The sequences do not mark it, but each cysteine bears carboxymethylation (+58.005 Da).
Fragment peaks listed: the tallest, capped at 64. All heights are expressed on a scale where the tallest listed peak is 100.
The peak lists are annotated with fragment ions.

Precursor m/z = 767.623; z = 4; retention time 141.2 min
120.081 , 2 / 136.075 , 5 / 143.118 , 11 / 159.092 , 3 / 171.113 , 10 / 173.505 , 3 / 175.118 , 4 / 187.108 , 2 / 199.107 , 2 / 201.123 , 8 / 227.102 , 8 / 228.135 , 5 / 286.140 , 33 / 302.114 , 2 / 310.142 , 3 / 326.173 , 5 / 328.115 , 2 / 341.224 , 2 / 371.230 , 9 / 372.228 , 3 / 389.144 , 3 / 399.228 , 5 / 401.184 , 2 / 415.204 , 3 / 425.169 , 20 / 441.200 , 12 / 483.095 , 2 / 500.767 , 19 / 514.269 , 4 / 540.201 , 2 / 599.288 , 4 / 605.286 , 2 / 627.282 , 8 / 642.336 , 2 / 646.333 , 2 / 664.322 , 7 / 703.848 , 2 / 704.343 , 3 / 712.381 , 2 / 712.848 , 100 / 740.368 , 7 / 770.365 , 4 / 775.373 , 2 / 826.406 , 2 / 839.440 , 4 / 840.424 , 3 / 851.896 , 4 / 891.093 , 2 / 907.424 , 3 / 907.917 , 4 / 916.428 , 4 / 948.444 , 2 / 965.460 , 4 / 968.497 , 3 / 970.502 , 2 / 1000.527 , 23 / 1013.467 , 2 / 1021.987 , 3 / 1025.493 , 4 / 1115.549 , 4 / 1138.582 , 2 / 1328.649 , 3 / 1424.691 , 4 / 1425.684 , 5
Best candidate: no reliable match

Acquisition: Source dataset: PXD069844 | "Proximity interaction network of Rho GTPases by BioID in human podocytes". The sample was sourced from Homo sapiens. Recorded for this sample: material: immortalized podocytes, streptavidin pulldown; treatment: BioID bait Cdc42; genotype: wild type. Proteolysis: trypsin. The data come from Orbitrap Fusion.